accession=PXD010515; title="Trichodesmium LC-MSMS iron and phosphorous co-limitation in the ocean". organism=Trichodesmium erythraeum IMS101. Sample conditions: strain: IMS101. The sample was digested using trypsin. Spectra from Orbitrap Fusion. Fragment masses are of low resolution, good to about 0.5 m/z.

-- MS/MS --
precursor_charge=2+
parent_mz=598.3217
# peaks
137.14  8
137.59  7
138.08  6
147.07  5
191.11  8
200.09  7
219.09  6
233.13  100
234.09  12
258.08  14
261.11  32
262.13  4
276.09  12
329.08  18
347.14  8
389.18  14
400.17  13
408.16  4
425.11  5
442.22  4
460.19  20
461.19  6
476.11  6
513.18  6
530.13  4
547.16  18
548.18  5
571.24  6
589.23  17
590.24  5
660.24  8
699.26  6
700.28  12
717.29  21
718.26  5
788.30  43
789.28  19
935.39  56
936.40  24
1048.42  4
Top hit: FLFAQEAIEK
Estimated probability: 99%
PTMs: none | Chemical formula: C57H86N12O16 | Explained intensity: 65% | Cleavages seen: 8 of 9 | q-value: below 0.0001 | Observed mass: 1194.629 Da
Peaks accounted for: y1 at 147.07, a2 at 233.13, y2-H2O at 258.08, b2 at 261.11, y2 at 276.09, y3 at 389.18, b3 at 408.16, y4-H2O at 442.22, y4 at 460.19, y5-H2O at 571.24, y6-H2O at 699.26, y6-NH3 at 700.28, y6 at 717.29, y7 at 788.30, y8 at 935.39, y8 isotope at 936.40, y9 at 1048.42